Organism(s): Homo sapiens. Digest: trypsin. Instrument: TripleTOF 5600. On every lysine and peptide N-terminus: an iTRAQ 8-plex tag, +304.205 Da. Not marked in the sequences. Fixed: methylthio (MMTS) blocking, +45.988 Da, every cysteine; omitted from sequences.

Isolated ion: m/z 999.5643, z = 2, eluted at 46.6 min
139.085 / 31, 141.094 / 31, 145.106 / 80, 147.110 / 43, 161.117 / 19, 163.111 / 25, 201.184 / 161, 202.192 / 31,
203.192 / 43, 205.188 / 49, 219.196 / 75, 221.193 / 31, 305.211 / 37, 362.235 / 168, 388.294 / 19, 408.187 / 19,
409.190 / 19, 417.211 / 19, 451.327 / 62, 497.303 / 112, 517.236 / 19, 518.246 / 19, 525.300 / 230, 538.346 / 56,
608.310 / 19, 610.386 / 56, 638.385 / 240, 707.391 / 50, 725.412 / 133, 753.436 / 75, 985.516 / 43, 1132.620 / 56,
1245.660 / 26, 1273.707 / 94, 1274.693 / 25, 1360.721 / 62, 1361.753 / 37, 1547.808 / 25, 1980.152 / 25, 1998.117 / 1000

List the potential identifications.
GYISPYFINTSK
Assignment confidence: very strong

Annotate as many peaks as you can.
{"305.21": "intact tag", "362.24": "b1", "497.30": "a2", "525.30": "b2", "538.35": "y2", "610.39": "a3", "638.39": "b3", "707.39": "b4-H2O", "725.41": "b4", "753.44": "y4", "985.52": "b6", "1132.62": "b7", "1245.66": "b8", "1273.71": "y8", "1360.72": "y9", "1547.81": "b11", "1998.12": "parent"}